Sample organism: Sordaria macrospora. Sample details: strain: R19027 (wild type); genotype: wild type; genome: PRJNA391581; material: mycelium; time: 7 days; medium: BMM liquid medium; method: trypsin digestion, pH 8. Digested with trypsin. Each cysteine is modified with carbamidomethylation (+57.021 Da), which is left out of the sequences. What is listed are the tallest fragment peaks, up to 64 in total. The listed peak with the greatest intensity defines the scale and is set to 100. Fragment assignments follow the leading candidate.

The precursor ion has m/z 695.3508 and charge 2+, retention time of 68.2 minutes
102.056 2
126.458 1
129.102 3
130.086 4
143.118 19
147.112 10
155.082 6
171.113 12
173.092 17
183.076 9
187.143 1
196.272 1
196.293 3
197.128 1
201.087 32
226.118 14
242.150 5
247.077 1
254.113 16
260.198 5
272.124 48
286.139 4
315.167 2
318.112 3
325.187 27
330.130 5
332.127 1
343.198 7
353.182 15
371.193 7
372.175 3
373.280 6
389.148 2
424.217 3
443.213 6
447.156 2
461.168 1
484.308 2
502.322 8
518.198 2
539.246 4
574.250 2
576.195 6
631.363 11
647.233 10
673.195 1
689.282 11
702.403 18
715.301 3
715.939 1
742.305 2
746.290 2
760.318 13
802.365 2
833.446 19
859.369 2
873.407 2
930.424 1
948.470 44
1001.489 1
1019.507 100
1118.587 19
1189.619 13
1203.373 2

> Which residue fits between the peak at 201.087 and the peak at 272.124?
A difference of 71.037 is observed; it matches alanine (A), residue mass 71.037.

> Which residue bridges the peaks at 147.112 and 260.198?
The gap equals 113.086 and corresponds to leucine or isoleucine (L/I), which has a residue mass of 113.084.

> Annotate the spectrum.
102.056 -> a(1), 129.102 -> y(1)-H2O, 130.086 -> y(1)-NH3, 143.118 -> int(AV-CO), 147.112 -> y(1), 171.113 -> int(AV), 173.092 -> a(2), 183.076 -> b(2)-H2O, 201.087 -> b(2), 242.150 -> int(AAV), 247.077 -> int(DM), 254.113 -> b(3)-H2O, 260.198 -> y(2), 272.124 -> b(3), 286.139 -> int(VAD), 318.112 -> int(ADM), 330.130 -> int(AEE), 332.127 -> int(MAE), 343.198 -> a(4), 353.182 -> b(4)-H2O, 371.193 -> b(4), 372.175 -> int(EEL), 373.280 -> y(3), 389.148 -> int(ADMA), 424.217 -> b(5)-H2O, 443.213 -> int(AEEL), 447.156 -> int(DMAE), 461.168 -> int(MAEE), 484.308 -> y(4)-H2O, 502.322 -> y(4), 539.246 -> b(6)-H2O, 631.363 -> y(5), 702.403 -> y(6), 833.446 -> y(7), 948.470 -> y(8), 1001.489 -> y(9)-H2O, 1019.507 -> y(9), 1189.619 -> y(11)

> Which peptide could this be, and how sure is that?
1) EAAVADMAEELIK, 0.99